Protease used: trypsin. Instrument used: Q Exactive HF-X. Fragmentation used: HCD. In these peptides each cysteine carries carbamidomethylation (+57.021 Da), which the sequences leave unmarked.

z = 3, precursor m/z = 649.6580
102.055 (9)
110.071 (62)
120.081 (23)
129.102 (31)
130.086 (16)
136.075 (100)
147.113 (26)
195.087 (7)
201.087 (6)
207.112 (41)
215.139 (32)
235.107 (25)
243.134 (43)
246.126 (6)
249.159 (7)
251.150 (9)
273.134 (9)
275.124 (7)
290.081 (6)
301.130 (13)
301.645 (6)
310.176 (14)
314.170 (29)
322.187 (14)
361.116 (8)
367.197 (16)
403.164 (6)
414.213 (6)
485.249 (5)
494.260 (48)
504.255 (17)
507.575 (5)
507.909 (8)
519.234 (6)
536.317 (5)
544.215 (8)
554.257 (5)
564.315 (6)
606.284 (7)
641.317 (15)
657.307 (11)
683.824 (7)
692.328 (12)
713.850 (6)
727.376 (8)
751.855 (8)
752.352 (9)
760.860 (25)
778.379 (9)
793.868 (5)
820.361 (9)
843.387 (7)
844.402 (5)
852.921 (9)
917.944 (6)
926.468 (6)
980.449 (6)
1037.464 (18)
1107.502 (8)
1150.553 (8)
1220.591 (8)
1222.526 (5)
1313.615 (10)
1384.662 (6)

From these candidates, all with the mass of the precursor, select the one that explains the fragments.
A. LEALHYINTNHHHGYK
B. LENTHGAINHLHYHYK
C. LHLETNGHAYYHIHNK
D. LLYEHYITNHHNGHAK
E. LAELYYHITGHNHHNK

Best fit: A
The number of matched b and y ions is 16 for A, 4 for B, 2 for C, 1 for D and 4 for E.

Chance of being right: 0.99
Assignments: 147.113: y1, 310.176: y2, 367.197: y3, 504.255: y4, 641.317: y5, 778.379: y6, 1107.502: y9, 554.257: y9²⁺, 1220.591: y10, 692.328: y11²⁺, 760.860: y12²⁺, 852.921: y14²⁺, 243.134: b2, 314.170: b3, 564.315: b5, 727.376: b6, 129.102: y1-H2O, 130.086: y1-NH3, 751.855: y12-H2O²⁺, 752.352: y12-NH3²⁺, 844.402: y14-NH3²⁺, 713.850: b12-NH3²⁺, 215.139: a2, 536.317: a5, 195.087: internal HG, 201.087: internal EA, 251.150: internal LH, 273.134: internal HY-CO, 275.124: internal HH, 301.130: internal HY, 322.187: internal ALH, 414.213: internal LHY, 485.249: internal ALHY, 102.055: immonium E, 110.071: immonium H, 136.075: immonium Y